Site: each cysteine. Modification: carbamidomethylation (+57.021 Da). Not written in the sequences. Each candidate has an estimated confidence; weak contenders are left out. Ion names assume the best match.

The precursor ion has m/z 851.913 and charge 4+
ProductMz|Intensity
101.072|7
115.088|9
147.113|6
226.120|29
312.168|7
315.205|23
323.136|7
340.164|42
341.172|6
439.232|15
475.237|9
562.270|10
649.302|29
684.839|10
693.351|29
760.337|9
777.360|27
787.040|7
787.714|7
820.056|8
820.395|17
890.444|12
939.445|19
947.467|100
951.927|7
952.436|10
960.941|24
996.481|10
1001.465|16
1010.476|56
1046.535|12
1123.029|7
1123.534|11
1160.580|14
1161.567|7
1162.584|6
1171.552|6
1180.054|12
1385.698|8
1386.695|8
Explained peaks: y1 = 147.113, y3 = 315.205, y4 = 475.237, y5 = 562.270, y6 = 649.302, y7 = 777.360, y8 = 890.444, y9 = 947.467, y10 = 1046.535, y11 = 1160.580, y13 = 1385.698, y13^2 = 693.351, b17^2 = 960.941, b18^2 = 1010.476, b20^2 = 1123.029, b21^2 = 1180.054, b21^3 = 787.040, b22^3 = 820.056, y7-NH3 = 760.337, y13-NH3^2 = 684.839, b17-H2O^2 = 951.927, b18-H2O^2 = 1001.465, internal PQ = 226.120, internal PQN = 340.164, internal VPQN = 439.232, immonium Q = 101.072, b22^3+i = 820.395, b17-H2O^2+i = 952.436, b20^2+i = 1123.534, y13+i = 1386.695
Best candidate: ETQNSKEDKQGLVCSSEVPQNVGLQSSCPAK [strong, 90%]
Modifications: only the fixed ones
Monoisotopic mass: 3403.5984 Da
Share of listed intensity explained: 87%
Backbone bonds with an ion: 12 of 30
Taxon: Homo sapiens
Measured neutral mass: 3403.623 Da
Order taken from the database: E1-E17, P19-Q20, P29-A30

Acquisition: Derived from Homo sapiens. Sample conditions: extract: whole proteome; method: triplex SILAC (light/medium/heavy), basic reversed-phase fractionation, Q Exactive; silac mix: light DMSO, medium lenalidomide 1 uM, heavy lenalidomide 10 uM; fraction: 20. Peptides were produced with trypsin as the protease. Fragmented using HCD.